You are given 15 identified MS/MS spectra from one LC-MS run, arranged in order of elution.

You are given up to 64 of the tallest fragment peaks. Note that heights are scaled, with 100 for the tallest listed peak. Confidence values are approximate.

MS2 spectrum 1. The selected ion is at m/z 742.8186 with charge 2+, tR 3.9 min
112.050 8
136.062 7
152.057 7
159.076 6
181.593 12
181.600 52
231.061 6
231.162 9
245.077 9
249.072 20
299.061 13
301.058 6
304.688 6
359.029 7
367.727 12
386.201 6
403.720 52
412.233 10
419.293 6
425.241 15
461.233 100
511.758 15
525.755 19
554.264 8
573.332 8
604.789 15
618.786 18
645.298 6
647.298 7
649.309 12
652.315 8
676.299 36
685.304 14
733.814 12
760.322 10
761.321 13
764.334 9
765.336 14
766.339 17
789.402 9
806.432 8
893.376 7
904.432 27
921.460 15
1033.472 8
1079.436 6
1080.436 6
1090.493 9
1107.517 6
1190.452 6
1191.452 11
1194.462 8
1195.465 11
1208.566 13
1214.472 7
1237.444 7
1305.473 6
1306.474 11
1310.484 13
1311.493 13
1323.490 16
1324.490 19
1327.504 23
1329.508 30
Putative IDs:
1. (+304.21)-RETDDEGEDD	confident
PTMs: a TMTpro tag on the N-terminus | Chemical formula: C51[13C]7H90N14[15N]2O29
Matched peaks: 231.061 y2-H2O, 249.072 y2, 461.233 b5++, 525.755 b6++, 554.264 b7++, 573.332 b2-NH3, 618.786 b8++, 676.299 b9++, 733.814 prec-H2O++, 789.402 b4-NH3, 806.432 b4, 904.432 b5-NH3, 921.460 b5, 1033.472 b6-NH3, 1090.493 b7-NH3, 1107.517 b7

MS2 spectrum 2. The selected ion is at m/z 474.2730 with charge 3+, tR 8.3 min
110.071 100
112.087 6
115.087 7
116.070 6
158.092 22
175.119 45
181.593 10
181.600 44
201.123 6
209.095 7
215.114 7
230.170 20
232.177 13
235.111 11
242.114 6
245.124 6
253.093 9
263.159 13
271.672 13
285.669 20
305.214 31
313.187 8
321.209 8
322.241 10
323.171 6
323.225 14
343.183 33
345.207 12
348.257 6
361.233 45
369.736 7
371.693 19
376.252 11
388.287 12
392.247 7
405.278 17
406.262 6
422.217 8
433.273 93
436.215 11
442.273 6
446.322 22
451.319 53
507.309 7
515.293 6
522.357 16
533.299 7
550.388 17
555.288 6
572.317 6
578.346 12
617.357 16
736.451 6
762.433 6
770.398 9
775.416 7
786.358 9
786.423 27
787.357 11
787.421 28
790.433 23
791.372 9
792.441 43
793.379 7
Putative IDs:
1. (+304.21)-QHDGEVK(+304.21)	confident
PTMs: a TMTpro tag on the N-terminus and a TMTpro tag on K7 | Chemical formula: C49[13C]14H103N13[15N]4O19
Matched peaks: 110.071 imm(H), 285.669 b2++, 305.214 cleaved tag, 343.183 b3++, 371.693 b4++, 405.278 a1, 433.273 b1, 436.215 b5++, 451.319 y1, 550.388 y2, 736.451 y4

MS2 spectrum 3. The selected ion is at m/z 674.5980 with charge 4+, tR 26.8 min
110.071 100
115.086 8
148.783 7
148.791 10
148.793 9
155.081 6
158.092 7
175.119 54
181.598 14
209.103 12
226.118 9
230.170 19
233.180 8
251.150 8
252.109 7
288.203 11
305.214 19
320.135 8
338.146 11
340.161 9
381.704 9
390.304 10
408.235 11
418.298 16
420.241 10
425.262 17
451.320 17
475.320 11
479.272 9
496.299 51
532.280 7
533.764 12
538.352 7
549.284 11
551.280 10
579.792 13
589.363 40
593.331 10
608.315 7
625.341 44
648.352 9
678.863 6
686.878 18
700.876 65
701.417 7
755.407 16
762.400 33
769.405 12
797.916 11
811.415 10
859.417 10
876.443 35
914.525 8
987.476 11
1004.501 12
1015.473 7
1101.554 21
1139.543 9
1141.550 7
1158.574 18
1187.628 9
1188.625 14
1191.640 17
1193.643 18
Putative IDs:
1. (+304.21)-IGNPLDRDTNHGPQNHEAHLR	confident
PTMs: a TMTpro tag on the N-terminus | Chemical formula: C107[13C]7H180N38[15N]2O36
Matched peaks: 110.071 imm(H), 155.081 int GP, 158.092 y1-NH3, 175.119 y1, 209.103 int AH, 226.118 int PQ, 251.150 int HL, 252.109 int NH, 288.203 y2, 305.214 cleaved tag, 320.135 int HEA-H2O, 338.146 int HEA, 340.161 int PQN, 381.704 y6++, 390.304 a1, 408.235 y3-NH3, 418.298 b1, 425.262 y3, 475.320 b2, 479.272 y4-NH3, 496.299 y4, 532.280 b12+++, 551.280 y9++, 579.792 y10++, 589.363 b3, 593.331 b8++, 608.315 y5-NH3, 625.341 y5, 700.876 b10++, 762.400 y6, 769.405 b11++, 797.916 b12++, 859.417 y7-NH3, 876.443 y7, 914.525 b6, 987.476 y8-NH3, 1004.501 y8, 1101.554 y9, 1139.543 y20++, 1141.550 y10-NH3, 1158.574 y10

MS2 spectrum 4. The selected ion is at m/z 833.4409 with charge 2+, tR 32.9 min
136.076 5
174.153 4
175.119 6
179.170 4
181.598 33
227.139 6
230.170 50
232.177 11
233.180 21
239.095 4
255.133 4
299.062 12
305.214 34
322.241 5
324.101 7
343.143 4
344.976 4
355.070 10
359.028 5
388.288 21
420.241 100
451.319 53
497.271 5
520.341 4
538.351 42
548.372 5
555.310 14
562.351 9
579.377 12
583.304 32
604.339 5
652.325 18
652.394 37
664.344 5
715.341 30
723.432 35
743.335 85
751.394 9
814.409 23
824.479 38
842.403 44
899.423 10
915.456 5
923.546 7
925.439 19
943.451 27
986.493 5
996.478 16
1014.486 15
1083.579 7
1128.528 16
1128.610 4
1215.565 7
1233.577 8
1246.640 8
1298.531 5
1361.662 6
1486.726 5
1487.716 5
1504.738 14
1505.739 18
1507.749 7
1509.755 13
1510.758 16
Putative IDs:
1. (+304.21)-DYC(+57.02)VTANSK(+304.21)	confident
PTMs: a TMTpro tag on the N-terminus, carbamidomethylation on C3 and a TMTpro tag on K9 | Chemical formula: C59[13C]14H118N14[15N]4O23S
Matched peaks: 136.076 imm(Y), 305.214 cleaved tag, 324.101 int YC(+57.02), 420.241 b1, 451.319 y1, 520.341 y2-H2O, 538.351 y2, 555.310 a2, 583.304 b2, 652.394 y3, 715.341 a3, 723.432 y4, 743.335 b3, 814.409 a4, 824.479 y5, 842.403 b4, 915.456 a5, 923.546 y6, 925.439 b5-H2O, 943.451 b5, 986.493 a6, 996.478 b6-H2O, 1014.486 b6, 1083.579 y7, 1128.528 b7, 1215.565 b8, 1246.640 y8

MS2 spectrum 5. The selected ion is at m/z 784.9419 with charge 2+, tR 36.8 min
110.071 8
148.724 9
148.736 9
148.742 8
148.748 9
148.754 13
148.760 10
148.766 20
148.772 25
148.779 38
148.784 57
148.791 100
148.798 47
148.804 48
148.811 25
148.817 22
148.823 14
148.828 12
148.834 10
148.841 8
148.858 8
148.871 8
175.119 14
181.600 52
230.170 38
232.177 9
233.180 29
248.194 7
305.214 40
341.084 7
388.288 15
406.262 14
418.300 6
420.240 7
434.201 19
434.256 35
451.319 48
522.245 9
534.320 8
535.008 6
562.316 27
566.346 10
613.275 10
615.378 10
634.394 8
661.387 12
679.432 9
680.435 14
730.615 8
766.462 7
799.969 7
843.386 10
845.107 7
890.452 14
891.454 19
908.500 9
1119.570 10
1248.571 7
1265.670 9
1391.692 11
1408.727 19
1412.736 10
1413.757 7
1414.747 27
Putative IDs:
1. (+304.21)-EQVNDLDK(+304.21)	confident
PTMs: a TMTpro tag on the N-terminus and a TMTpro tag on K8 | Chemical formula: C55[13C]14H115N13[15N]4O23
Matched peaks: 305.214 cleaved tag, 406.262 a1, 434.256 b1, 451.319 y1, 534.320 a2, 562.316 b2, 566.346 y2, 661.387 b3, 679.432 y3, 890.452 b5, 908.500 y5

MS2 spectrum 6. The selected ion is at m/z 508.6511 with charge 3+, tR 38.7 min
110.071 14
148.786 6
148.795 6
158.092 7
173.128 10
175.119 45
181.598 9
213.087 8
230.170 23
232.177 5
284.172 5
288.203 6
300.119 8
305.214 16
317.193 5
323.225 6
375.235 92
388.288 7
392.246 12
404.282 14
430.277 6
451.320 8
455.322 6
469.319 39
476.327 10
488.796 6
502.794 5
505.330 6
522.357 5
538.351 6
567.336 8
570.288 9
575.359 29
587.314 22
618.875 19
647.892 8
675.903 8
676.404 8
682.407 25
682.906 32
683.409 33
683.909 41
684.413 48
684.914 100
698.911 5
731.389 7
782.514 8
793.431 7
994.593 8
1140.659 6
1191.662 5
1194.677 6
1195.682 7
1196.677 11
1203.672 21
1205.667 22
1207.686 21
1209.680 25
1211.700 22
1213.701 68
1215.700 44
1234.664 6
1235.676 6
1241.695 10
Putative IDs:
1. (+304.21)-SLK(+304.21)PDSIR	confident
PTMs: a TMTpro tag on the N-terminus and a TMTpro tag on K3 | Chemical formula: C55[13C]14H120N14[15N]4O19
Matched peaks: 158.092 y1-NH3, 175.119 y1, 288.203 y2, 300.119 int PDS, 305.214 cleaved tag, 375.235 y3, 392.246 b1, 469.319 b3++, 505.330 b2, 570.288 y5-NH3, 575.359 b5++, 587.314 y5, 618.875 b6++

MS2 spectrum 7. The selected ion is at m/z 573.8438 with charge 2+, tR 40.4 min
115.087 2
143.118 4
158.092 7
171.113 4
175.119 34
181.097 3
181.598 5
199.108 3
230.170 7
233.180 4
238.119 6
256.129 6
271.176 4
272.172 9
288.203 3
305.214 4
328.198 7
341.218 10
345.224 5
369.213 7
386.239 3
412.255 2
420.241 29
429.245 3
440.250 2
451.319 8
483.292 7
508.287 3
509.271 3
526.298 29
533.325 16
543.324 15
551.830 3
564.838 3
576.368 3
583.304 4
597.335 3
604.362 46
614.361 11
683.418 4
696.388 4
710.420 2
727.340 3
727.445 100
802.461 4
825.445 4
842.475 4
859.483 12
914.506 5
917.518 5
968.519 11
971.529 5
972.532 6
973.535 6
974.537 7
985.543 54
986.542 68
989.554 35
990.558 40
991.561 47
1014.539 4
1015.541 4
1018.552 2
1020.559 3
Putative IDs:
1. (+304.21)-DLAPTGIR	confident
PTMs: a TMTpro tag on the N-terminus | Chemical formula: C44[13C]7H88N12[15N]2O15
Matched peaks: 143.118 int GI-CO, 158.092 y1-NH3, 171.113 int GI, 175.119 y1, 181.097 int PT-H2O, 199.108 int PT, 238.119 int PTG-H2O, 256.129 int PTG, 271.176 y2-NH3, 288.203 y2, 305.214 cleaved tag, 328.198 y3-NH3, 345.224 y3, 369.213 int PTGI, 420.241 b1, 429.245 y4-NH3, 526.298 y5-NH3, 533.325 b2, 543.324 y5, 564.838 prec-H2O++, 576.368 a3, 597.335 y6-NH3, 604.362 b3, 614.361 y6, 710.420 y7-NH3, 727.445 y7, 802.461 b5, 859.483 b6

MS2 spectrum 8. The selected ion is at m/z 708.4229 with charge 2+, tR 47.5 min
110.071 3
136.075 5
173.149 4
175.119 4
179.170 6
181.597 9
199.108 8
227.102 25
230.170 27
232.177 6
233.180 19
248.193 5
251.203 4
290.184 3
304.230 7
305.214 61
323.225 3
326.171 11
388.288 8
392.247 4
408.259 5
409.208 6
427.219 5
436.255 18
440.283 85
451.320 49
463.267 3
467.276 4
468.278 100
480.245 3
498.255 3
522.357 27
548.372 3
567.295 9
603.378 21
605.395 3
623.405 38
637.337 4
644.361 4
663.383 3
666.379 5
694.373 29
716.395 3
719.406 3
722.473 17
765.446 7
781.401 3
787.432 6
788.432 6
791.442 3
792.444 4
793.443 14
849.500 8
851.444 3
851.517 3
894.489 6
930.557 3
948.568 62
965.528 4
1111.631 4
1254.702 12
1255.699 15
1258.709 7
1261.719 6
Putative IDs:
1. (+304.21)-YPEVTAK(+304.21)	confident
PTMs: a TMTpro tag on the N-terminus and a TMTpro tag on K7 | Chemical formula: C53[13C]14H108N10[15N]4O18
Matched peaks: 136.075 imm(Y), 199.108 int PE-CO, 227.102 int PE, 305.214 cleaved tag, 326.171 int PEV, 427.219 int PEVT, 440.283 a1, 451.320 y1, 468.278 b1, 498.255 int PEVTA, 522.357 y2, 605.395 y3-H2O, 623.405 y3, 666.379 a3, 694.373 b3, 722.473 y4, 765.446 a4, 793.443 b4, 851.517 y5, 894.489 b5, 930.557 y6-H2O, 948.568 y6, 965.528 b6

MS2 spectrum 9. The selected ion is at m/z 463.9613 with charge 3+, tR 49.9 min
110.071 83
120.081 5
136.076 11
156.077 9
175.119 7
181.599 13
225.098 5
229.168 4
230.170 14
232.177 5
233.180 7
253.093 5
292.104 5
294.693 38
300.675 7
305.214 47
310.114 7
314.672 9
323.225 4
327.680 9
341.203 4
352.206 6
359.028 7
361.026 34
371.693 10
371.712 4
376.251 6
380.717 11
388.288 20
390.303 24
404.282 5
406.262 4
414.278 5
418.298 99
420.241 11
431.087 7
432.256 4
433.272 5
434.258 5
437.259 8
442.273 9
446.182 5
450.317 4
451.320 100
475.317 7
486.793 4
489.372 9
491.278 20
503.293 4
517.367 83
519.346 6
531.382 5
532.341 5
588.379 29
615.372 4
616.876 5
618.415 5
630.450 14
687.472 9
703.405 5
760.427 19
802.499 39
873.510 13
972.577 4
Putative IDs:
1. (+304.21)-LVIGDHK(+304.21)	confident
PTMs: a TMTpro tag on the N-terminus and a TMTpro tag on K7 | Chemical formula: C51[13C]14H110N12[15N]4O16
Matched peaks: 110.071 imm(H), 225.098 int DH-CO, 253.093 int DH, 294.693 y2++, 305.214 cleaved tag, 310.114 int GDH, 352.206 y3++, 371.712 y4-H2O++, 380.717 y4++, 390.303 a1, 418.298 b1, 437.259 y5++, 451.320 y1, 486.793 y6++, 489.372 a2, 517.367 b2, 588.379 y2, 630.450 b3, 687.472 b4, 703.405 y3, 760.427 y4, 802.499 b5, 873.510 y5, 972.577 y6

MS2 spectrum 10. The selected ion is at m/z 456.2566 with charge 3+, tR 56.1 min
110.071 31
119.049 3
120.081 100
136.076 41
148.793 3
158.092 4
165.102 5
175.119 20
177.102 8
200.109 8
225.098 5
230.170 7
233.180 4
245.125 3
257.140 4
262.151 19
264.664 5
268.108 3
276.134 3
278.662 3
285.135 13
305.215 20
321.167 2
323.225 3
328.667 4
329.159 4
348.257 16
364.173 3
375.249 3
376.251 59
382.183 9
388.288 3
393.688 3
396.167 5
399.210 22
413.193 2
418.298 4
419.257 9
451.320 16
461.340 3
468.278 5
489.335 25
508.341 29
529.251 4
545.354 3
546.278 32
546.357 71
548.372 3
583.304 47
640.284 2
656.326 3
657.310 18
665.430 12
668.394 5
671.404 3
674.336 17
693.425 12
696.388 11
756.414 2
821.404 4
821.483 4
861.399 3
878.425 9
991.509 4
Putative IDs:
1. (+304.21)-ALGFQFHSR	confident
PTMs: a TMTpro tag on the N-terminus | Chemical formula: C57[13C]7H96N16[15N]2O15
Matched peaks: 110.071 imm(H), 120.081 imm(F), 158.092 y1-NH3, 175.119 y1, 200.109 y3++, 225.098 int HS, 245.125 y2-NH3, 257.140 int FH-CO, 262.151 y2, 276.134 int FQ, 285.135 int FH, 305.215 cleaved tag, 328.667 y5-H2O++, 329.159 y5-NH3++, 348.257 a1, 376.251 b1, 382.183 y3-NH3, 399.210 y3, 413.193 int QFH, 461.340 a2, 489.335 b2, 529.251 y4-NH3, 546.278 y4, 546.357 b3, 656.326 y5-H2O, 657.310 y5-NH3, 665.430 a4, 674.336 y5, 693.425 b4, 821.404 y6, 821.483 b5, 861.399 y7-NH3, 878.425 y7, 991.509 y8

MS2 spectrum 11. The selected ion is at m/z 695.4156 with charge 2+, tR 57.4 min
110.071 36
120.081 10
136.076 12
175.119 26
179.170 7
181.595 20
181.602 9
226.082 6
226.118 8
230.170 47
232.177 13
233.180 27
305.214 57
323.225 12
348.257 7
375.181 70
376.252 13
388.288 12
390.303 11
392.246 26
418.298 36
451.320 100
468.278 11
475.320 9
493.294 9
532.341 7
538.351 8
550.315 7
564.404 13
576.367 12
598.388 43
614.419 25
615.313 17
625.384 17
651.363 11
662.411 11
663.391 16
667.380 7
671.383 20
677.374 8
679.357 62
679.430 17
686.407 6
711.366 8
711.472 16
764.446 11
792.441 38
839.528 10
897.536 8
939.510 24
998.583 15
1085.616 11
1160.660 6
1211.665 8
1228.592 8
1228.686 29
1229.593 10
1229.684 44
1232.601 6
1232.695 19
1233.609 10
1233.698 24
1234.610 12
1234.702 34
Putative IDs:
1. (+304.21)-STGEIFK(+304.21)	confident
PTMs: a TMTpro tag on the N-terminus and a TMTpro tag on K7 | Chemical formula: C51[13C]14H106N10[15N]4O18
Matched peaks: 120.081 imm(F), 305.214 cleaved tag, 392.246 b1, 451.320 y1, 493.294 b2, 550.315 b3, 598.388 y2, 651.363 a4, 679.357 b4, 686.407 prec-H2O++, 711.472 y3, 764.446 a5, 792.441 b5, 897.536 y5, 939.510 b6, 998.583 y6

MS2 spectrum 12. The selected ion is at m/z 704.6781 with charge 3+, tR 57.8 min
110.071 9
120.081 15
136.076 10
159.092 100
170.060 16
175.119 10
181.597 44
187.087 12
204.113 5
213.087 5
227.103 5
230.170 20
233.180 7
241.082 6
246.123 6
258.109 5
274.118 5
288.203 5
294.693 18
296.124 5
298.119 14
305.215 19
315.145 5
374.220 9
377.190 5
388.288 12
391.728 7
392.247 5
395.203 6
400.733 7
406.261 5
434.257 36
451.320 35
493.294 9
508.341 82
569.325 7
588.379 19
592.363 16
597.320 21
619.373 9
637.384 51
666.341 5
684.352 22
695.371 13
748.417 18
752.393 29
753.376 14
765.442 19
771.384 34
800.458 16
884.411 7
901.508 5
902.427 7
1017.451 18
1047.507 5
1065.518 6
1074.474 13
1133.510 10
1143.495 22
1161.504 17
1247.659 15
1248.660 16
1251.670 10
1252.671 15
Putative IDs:
1. (+304.21)-EYSSMDGSWQEGK(+304.21)	confident
PTMs: a TMTpro tag on the N-terminus and a TMTpro tag on K13 | Chemical formula: C79[13C]14H140N18[15N]4O31S
Matched peaks: 136.076 imm(Y), 159.092 imm(W), 246.123 int SW-CO, 258.109 int QE, 274.118 int SW, 305.215 cleaved tag, 315.145 int WQ, 374.220 y4-H2O++, 406.261 a1, 434.257 b1, 451.320 y1, 508.341 y2, 569.325 a2, 597.320 b2, 619.373 y3-H2O, 637.384 y3, 666.341 b3-H2O, 684.352 b3, 748.417 y4-NH3, 753.376 b4-H2O, 765.442 y4, 771.384 b4, 884.411 b5-H2O, 902.427 b5, 1017.451 b6, 1074.474 b7, 1133.510 a8, 1143.495 b8-H2O, 1161.504 b8

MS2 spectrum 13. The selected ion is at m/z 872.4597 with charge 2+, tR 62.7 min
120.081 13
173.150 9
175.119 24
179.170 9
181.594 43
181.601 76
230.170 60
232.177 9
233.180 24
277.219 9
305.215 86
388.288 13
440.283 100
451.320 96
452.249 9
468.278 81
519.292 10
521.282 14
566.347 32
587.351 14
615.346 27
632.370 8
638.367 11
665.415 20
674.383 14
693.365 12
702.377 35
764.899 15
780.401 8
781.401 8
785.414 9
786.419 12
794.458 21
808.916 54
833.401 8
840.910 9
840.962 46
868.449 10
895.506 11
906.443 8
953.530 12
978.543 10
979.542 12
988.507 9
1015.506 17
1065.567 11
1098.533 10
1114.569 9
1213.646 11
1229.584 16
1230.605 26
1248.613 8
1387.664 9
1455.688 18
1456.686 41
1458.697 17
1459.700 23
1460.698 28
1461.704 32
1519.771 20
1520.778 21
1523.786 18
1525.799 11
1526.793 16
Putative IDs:
1. (+304.21)-YFSM(+15.99)TEVDK(+304.21)	confident
PTMs: a TMTpro tag on the N-terminus, oxidation on M4 and a TMTpro tag on K9 | Chemical formula: C66[13C]14H124N12[15N]4O24S
Matched peaks: 120.081 imm(F), 305.215 cleaved tag, 440.283 a1, 451.320 y1, 468.278 b1, 566.347 y2, 587.351 a2, 615.346 b2, 665.415 y3, 674.383 a3, 702.377 b3, 785.414 b4-CH4SO, 794.458 y4, 895.506 y5, 978.543 y6-CH4SO, 979.542 y6-CH4SO 13C, 1015.506 b6-CH4SO, 1114.569 b7-CH4SO

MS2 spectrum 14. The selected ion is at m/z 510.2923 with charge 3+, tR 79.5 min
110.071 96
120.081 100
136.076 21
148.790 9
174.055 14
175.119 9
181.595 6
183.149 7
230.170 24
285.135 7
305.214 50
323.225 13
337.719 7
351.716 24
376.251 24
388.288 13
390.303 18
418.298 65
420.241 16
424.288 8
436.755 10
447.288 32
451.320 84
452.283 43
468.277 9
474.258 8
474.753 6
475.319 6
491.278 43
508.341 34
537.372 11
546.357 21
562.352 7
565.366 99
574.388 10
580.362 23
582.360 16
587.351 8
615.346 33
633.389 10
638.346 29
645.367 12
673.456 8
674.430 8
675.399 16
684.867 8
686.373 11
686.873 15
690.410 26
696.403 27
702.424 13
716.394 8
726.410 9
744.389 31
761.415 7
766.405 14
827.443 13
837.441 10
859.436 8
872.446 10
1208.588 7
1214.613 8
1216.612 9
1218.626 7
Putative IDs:
1. (+304.21)-IFHMNMK(+304.21)	confident
PTMs: a TMTpro tag on the N-terminus and a TMTpro tag on K7 | Chemical formula: C57[13C]14H115N13[15N]4O15S2
Matched peaks: 110.071 imm(H), 120.081 imm(F), 285.135 int FH, 305.214 cleaved tag, 351.716 b3++, 390.303 a1, 418.298 b1, 451.320 y1, 474.258 b5++, 537.372 a2, 565.366 b2, 582.360 y2, 674.430 a3, 696.403 y3, 702.424 b3, 827.443 y4

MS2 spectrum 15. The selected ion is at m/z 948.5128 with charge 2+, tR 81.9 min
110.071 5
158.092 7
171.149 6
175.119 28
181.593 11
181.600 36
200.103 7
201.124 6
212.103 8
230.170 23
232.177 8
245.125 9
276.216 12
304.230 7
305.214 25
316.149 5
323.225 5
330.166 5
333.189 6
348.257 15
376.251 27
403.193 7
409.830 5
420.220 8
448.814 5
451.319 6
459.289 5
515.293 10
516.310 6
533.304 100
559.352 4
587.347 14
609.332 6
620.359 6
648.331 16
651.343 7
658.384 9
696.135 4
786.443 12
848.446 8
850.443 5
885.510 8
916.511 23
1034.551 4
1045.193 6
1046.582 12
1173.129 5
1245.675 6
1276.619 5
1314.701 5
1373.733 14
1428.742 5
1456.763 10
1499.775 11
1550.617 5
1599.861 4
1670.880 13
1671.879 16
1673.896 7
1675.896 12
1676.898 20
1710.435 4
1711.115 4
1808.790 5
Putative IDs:
1. (+304.21)-AM(+15.99)GAAQVVVTDLSASR	confident
PTMs: a TMTpro tag on the N-terminus and oxidation on M2 | Chemical formula: C73[13C]7H139N21[15N]2O27S
Matched peaks: 158.092 y1-NH3, 175.119 y1, 200.103 int AQ, 201.124 int VT, 245.125 y2-NH3, 305.214 cleaved tag, 316.149 int VTD, 330.166 int TDL, 333.189 y3, 348.257 a1, 376.251 b1, 403.193 y4-NH3, 420.220 y4, 459.289 b2-CH4SO, 515.293 y5-H2O, 516.310 b3-CH4SO, 533.304 y5, 587.347 b4-CH4SO, 648.331 y6, 651.343 b4, 658.384 b5-CH4SO, 786.443 b6-CH4SO, 848.446 y8, 850.443 b6, 885.510 b7-CH4SO, 916.511 prec-CH4SO++, 1046.582 y10, 1245.675 y12, 1373.733 y14

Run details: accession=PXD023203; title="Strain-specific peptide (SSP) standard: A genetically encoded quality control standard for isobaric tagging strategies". This sample is of Mus musculus origin. Sample details: material: liver; mixed channels: liver from 8 mouse strains (129S1/SvImJ, A/J, C57BL/6J, CAST/EiJ, NOD/ShiLtJ, NZO/HlLtJ, PWK/PhJ, WSB/EiJ). The enzyme used for digestion was trypsin. Acquired on Orbitrap Eclipse with HCD.